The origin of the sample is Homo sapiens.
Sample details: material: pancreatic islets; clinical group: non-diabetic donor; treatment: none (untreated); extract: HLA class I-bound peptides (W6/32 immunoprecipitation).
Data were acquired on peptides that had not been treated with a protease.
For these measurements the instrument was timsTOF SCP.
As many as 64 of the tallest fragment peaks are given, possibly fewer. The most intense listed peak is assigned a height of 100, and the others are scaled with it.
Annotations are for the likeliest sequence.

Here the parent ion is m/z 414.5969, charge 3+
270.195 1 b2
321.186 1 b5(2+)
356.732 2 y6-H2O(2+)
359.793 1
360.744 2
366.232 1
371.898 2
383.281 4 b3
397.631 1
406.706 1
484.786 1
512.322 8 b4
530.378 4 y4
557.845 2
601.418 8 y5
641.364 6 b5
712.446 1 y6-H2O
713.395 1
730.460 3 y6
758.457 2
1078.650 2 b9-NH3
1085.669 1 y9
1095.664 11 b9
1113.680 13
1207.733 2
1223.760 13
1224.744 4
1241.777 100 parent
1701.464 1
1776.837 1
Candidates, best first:
  RLLEEAVRKK - firm
Modified residues: none
Chemical formula: C54H100N18O15
Bond coverage: 7 of 9
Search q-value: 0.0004
From protein: Lipolysis-stimulated lipoprotein receptor (LSR, Q86X29)
Protein positions: 589-598